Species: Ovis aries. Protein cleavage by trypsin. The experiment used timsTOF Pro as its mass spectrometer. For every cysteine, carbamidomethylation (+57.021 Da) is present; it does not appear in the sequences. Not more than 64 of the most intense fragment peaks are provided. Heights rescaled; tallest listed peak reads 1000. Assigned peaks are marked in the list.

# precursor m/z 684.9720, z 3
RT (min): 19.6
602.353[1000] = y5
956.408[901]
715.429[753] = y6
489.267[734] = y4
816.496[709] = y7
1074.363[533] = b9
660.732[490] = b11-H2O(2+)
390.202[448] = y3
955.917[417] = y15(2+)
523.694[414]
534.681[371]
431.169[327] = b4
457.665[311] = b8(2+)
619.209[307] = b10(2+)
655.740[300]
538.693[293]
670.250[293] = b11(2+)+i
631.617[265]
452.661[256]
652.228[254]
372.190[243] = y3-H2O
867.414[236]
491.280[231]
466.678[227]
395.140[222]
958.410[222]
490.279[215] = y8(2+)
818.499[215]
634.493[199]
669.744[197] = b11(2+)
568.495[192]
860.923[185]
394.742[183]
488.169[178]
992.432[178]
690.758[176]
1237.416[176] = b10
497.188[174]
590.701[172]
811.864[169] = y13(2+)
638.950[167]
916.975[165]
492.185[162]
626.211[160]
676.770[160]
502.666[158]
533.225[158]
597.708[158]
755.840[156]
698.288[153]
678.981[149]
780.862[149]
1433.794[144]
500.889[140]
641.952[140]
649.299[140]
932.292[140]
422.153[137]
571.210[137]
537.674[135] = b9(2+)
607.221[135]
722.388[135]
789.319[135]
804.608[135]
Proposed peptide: AACQEHCGCYTLLVENK 99%
Monoisotopic mass: 2051.8863 Da | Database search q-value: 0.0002 | Precursor neutral mass: 2051.894 Da